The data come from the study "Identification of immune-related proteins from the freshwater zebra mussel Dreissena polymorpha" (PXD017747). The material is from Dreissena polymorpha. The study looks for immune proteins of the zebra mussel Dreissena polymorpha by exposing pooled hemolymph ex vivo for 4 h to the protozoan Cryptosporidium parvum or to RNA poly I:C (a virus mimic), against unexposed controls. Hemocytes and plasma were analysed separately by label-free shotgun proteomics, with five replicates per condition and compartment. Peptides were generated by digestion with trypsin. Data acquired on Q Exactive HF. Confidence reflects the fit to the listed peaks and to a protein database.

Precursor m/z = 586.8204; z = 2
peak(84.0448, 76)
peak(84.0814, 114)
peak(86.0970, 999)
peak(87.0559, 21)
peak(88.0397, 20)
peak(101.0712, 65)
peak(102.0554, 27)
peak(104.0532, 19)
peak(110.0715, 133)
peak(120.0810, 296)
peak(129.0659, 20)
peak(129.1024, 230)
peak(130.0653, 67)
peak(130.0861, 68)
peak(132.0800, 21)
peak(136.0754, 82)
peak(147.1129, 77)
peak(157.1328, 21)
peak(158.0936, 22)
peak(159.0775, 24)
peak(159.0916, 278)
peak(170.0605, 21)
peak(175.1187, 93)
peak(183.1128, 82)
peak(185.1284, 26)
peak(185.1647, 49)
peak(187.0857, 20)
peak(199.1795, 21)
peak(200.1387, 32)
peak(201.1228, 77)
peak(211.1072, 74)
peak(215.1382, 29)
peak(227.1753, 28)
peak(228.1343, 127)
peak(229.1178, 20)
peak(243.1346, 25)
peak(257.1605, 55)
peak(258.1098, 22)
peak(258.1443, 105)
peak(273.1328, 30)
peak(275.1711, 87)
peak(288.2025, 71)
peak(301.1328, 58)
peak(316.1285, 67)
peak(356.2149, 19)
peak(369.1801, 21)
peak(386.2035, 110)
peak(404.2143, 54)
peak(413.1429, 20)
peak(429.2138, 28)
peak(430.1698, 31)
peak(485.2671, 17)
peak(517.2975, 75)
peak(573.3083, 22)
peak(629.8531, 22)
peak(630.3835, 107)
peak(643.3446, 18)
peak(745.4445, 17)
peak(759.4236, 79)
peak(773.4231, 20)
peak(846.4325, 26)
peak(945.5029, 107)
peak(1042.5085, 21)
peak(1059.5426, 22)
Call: INWELLEQK
Match probability: 0.99
Calculated monoisotopic mass: 1171.6237 Da
Mass error: +2.2 ppm
Bond coverage: 8 of 8
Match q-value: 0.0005
Source protein: Protein kinase C (DPMN_093757, A0A9D4L651)
Order not fixed by the main ion series: none
Explained peaks: 147.1129 = y1 | 275.1711 = y2 | 404.2143 = y3 | 517.2975 = y4 | 630.3835 = y5 | 759.4236 = y6 | 945.5029 = y7 | 1059.5426 = y8 | 228.1343 = b2 | 129.1024 = y1-H2O | 130.0861 = y1-NH3 | 257.1605 = y2-H2O | 258.1443 = y2-NH3 | 386.2035 = y3-H2O | 211.1072 = b2-NH3 | 200.1387 = a2 | 199.1795 = internal LL-CO | 215.1382 = internal EL-CO | 227.1753 = internal LL | 243.1346 = internal EL | 258.1098 = internal EQ | 316.1285 = internal WE | 356.2149 = internal ELL | 429.2138 = internal WEL | 430.1698 = internal NWE | 84.0448 = Imm-E-H2O | 84.0814 = Imm-K-NH3 | 86.0970 = Imm-L/I | 87.0559 = Imm-N | 101.0712 = Imm-Q | 102.0554 = Imm-E | 159.0916 = Imm-W